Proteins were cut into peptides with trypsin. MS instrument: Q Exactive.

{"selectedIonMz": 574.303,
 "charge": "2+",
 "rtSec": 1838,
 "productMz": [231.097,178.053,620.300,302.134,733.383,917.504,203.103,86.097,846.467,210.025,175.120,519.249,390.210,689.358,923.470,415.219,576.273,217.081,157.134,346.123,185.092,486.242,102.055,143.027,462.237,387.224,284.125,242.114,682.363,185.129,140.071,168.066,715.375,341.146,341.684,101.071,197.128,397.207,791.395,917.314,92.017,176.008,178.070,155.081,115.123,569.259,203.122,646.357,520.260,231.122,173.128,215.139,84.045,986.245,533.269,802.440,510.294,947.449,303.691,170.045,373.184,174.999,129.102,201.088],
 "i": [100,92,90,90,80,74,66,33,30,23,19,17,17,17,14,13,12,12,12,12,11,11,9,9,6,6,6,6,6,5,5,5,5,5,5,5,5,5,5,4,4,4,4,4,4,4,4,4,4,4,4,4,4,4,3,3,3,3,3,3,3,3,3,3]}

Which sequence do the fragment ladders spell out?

Precursor: m/z 574.303; charge: 2+; neutral mass: 1146.591 Da.

y ions in order from the C-terminus, measured from water plus a proton (19.018):
y1 175.120: +156.102 = R
y3 390.210: +215.090 = tentatively N + T, or Q + S, order unknown
y4 519.249: +129.039 = E
y5 620.300: +101.051 = T
y6 733.383: +113.083 = L/I
y7 846.467: +113.084 = L/I
y8 917.504: +71.037 = A
Subtract the last y ion from the whole peptide (MH+): 230.09 = tentatively E + T, or M + V, order unknown

b series, N-terminal end first, starting from the mass of a proton (1.007):
b2 231.097: +230.090 = tentatively E + T, or M + V, order unknown
b3 302.134: +71.037 = A
b4 415.219: +113.085 = L/I

These steps get as far as <gap 230.090>ALLTE<gap 215.090>R, leaving the gaps open. Any L could be I.

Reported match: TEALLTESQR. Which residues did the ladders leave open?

TE weighs 230.090, for the gap of 230.090.
SQ weighs 215.091, for the gap of 215.090.
Peptide mass: 1146.588 Da (calculated).

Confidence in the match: 0.99
Marked peaks:
231.097 b2
620.300 y5
302.134 b3
733.383 y6
917.504 y8
203.103 a2
86.097 imm. L/I
846.467 y7
175.120 y1
519.249 y4
390.210 y3
415.219 b4
217.081 int ES
157.134 int AL-CO
102.055 imm. E
387.224 a4
284.125 b3-H2O
185.129 int AL
715.375 y6-H2O
101.071 imm. Q
197.128 int LT-H2O
397.207 b4-H2O
215.139 int LT
84.045 imm. E-H2O
510.294 b5-H2O
373.184 y3-NH3
201.088 int EA